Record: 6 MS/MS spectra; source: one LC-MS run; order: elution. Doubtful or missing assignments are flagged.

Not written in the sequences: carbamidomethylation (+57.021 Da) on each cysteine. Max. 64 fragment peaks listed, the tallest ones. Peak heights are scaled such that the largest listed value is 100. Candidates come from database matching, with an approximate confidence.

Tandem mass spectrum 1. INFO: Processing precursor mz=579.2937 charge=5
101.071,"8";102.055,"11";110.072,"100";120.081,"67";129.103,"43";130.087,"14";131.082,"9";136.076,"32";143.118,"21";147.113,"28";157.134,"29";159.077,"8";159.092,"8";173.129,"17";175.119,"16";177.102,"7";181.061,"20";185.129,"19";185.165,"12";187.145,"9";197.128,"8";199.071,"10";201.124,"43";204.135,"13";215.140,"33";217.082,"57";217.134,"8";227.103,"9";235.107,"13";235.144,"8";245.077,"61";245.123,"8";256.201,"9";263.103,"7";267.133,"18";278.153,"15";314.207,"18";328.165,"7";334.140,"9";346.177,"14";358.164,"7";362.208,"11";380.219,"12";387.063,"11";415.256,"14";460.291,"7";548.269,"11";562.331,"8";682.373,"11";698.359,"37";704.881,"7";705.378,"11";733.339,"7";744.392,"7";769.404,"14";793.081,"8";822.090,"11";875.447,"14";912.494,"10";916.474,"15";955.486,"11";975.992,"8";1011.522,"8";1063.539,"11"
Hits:
1. DEIASSTDRPHLVIGTHFFSPAHVMK [good]
Peak assignments: 102.06 = imm. E; 110.07 = imm. H; 120.08 = imm. F; 129.10 = y1-18; 130.09 = y1-17; 147.11 = y1; 217.08 = a2; 245.08 = b2; 278.15 = y2; 358.16 = b3; 682.37 = y6; 769.40 = y7; 793.08 = y21^3; 822.09 = y22^3; 916.47 = y8; 1063.54 = y9

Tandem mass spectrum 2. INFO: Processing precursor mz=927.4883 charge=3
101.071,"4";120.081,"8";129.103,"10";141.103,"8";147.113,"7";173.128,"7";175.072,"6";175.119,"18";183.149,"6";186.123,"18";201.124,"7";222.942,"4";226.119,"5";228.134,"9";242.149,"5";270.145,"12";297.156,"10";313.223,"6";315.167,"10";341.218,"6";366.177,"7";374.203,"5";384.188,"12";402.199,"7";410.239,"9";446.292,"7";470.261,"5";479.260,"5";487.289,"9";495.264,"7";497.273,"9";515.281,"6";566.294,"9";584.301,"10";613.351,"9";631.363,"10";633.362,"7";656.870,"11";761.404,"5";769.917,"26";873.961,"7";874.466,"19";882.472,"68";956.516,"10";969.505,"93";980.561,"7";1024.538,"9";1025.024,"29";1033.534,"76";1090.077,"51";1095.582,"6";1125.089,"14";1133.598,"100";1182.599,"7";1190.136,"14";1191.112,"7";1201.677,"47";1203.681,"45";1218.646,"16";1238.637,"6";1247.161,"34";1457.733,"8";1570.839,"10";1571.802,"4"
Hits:
1. SSIGGLSLQSSPQPESLRPVNLTQER [firm]
Peak assignments: 101.07 = imm. Q; 173.13 = int SI-28; 175.07 = b2; 175.12 = y1; 201.12 = int SI; 226.12 = int PQ; 228.13 = int NL; 242.15 = int LQ; 270.15 = b3-18; 315.17 = y5-17^2; 341.22 = int IGGL; 374.20 = a5; 384.19 = b5-18; 402.20 = b5; 487.29 = a6; 497.27 = b6-18; 515.28 = b6; 584.30 = b7-18; 613.35 = y10^2; 656.87 = y11^2; 761.40 = y13-17^2; 769.92 = y13^2; 873.96 = y15-17^2; 882.47 = y15^2; 956.52 = y8; 969.51 = y17^2; 1024.54 = y18-18^2; 1025.02 = y18-17^2; 1033.53 = y18^2; 1090.08 = y19^2; 1095.58 = y9-17; 1125.09 = y20-17^2; 1133.60 = y20^2; 1190.14 = y21^2; 1218.65 = y22^2; 1238.64 = y23-17^2; 1247.16 = y23^2

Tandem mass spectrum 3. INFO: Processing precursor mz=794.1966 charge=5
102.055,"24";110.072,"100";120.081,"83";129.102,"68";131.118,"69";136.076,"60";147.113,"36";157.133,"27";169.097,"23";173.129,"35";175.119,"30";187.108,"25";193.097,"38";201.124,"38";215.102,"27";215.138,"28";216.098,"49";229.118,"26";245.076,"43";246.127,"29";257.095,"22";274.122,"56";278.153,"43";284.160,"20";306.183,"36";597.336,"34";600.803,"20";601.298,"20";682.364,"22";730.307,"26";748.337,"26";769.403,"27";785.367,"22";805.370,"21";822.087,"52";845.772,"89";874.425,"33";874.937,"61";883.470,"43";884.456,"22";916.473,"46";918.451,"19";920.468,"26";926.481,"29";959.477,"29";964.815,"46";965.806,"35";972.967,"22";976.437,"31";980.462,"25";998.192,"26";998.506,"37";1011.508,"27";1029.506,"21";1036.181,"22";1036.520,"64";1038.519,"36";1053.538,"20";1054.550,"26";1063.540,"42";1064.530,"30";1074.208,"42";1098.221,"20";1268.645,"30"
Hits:
1. LCTNTSALDVDEIASSTDRPHLVIGTHFFSPAHVMK [good]
Peak assignments: 102.06 = imm. E; 110.07 = imm. H; 120.08 = imm. F; 129.10 = y1-18; 147.11 = y1; 246.13 = a2; 274.12 = b2; 278.15 = y2; 600.80 = y10^2; 682.36 = y6; 730.31 = b7-18; 748.34 = b7; 769.40 = y7; 822.09 = y22^3; 845.77 = y23^3; 883.47 = y24^3; 916.47 = y8; 926.48 = y25^3; 964.82 = y26^3; 976.44 = b9; 1036.18 = y28^3; 1036.52 = y28^3 13C; 1063.54 = y9

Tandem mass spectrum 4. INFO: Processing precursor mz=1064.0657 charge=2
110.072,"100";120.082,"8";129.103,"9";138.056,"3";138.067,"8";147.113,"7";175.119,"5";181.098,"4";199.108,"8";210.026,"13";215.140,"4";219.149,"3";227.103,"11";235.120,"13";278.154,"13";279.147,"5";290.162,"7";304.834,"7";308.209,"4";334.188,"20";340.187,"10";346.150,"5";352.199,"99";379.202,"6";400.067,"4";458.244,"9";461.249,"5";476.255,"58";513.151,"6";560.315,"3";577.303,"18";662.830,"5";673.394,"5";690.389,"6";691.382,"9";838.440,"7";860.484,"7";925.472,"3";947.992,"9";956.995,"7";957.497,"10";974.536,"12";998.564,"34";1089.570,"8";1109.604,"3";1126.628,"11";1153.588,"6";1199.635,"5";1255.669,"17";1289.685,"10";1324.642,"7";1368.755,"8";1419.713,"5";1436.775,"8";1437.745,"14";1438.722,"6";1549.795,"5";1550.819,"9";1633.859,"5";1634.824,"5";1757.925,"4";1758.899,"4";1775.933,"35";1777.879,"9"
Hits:
1. TLHPELFSIDNGLLTPTMK [firm]
Peak assignments: 110.07 = imm. H; 120.08 = imm. F; 129.10 = y1-18; 147.11 = y1; 181.10 = int TP-18; 199.11 = int TP; 215.14 = b2; 227.10 = int PE; 235.12 = int HP; 278.15 = y2; 334.19 = b3-18; 340.19 = int PEL; 352.20 = b3; 379.20 = y3; 458.24 = y4-18; 476.26 = y4; 577.30 = y5; 662.83 = b12^2; 690.39 = y6; 691.38 = b6; 838.44 = b7; 860.48 = y8; 925.47 = b8; 947.99 = y17-18^2; 957.00 = y17^2; 957.50 = y9-17; 974.54 = y9; 1089.57 = y10; 1153.59 = b10; 1289.69 = y12; 1324.64 = b12; 1419.71 = b13-18; 1437.75 = b13; 1550.82 = b14; 1633.86 = b15-18; 1634.82 = b15-17; 1757.93 = y16-18; 1758.90 = y16-17; 1775.93 = y16

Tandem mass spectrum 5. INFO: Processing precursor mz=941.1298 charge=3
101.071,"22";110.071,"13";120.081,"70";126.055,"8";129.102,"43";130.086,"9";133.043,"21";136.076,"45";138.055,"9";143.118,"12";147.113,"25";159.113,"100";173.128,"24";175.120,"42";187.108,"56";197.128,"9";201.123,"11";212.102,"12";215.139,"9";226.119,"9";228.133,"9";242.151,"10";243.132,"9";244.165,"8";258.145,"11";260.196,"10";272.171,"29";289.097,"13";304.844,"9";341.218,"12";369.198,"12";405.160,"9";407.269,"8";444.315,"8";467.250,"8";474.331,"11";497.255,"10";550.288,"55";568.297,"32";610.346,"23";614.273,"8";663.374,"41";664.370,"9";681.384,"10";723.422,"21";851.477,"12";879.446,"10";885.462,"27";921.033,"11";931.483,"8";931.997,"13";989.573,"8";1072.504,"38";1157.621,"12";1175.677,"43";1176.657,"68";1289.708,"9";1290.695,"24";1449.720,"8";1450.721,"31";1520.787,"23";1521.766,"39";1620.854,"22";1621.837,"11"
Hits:
1. SVAGCADDALAGLVACNPN(deam)LQLLQGHR [tentative]
2. SVAGCADDALAGLVACN(deam)PNLQLLQGHR [tentative]
The peaks do not settle the modification site.
Peak assignments (first sequence): 101.07 = imm. Q; 110.07 = imm. H; 133.04 = imm. C(cam); 159.11 = a2; 175.12 = y1; 187.11 = b2; 228.13 = int VAG; 242.15 = int LAG; 258.15 = b3; 289.10 = int AGC; 341.22 = int AGLV; 369.20 = y3; 497.26 = y4; 610.35 = y5; 723.42 = y6; 851.48 = y7; 931.48 = y17^2; 1176.66 = y10; 1290.70 = y11; 1450.72 = y12; 1521.77 = y13; 1620.85 = y14

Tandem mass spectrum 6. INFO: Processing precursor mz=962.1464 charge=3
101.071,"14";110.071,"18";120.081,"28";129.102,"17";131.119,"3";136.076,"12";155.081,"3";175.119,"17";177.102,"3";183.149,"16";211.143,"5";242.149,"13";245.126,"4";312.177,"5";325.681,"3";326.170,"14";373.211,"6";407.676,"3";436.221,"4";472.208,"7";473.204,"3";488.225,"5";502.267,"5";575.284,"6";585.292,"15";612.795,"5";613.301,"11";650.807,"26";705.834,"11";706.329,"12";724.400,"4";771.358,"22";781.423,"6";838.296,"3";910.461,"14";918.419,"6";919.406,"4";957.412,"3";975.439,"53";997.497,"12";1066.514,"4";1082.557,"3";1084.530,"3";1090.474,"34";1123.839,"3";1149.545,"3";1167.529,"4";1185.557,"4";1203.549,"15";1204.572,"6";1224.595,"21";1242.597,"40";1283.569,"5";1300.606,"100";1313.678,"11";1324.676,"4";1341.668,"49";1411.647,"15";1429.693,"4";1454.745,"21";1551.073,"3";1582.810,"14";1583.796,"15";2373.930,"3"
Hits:
1. LLFLTHGESSTGVLQ(deam)PLDGFGELCHR [tentative]
2. LLFLTHGESSTGVLQPLDGFGELCHR isolated at M+1 [speculative]
Deamidation and a 13C precursor both add about 1 Da.
Peak assignments (first sequence): 110.07 = imm. H; 120.08 = imm. F; 175.12 = y1; 183.15 = int PL-28; 211.14 = int PL; 312.18 = y2; 326.17 = int PLD; 472.21 = y3; 488.23 = y8^2; 585.29 = y4; 650.81 = y11^2; 706.33 = y12-18^2; 771.36 = y6; 918.42 = y7; 975.44 = y8; 1090.47 = y9; 1185.56 = y10-18; 1203.55 = y10; 1283.57 = y11-17; 1300.61 = y11; 1324.68 = b13-18; 1411.65 = y12-18

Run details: Species: Homo sapiens. Recorded for this sample: material: liver tissue; method: LC-MS/MS, Q Exactive HF. Peptide fragmentation: HCD.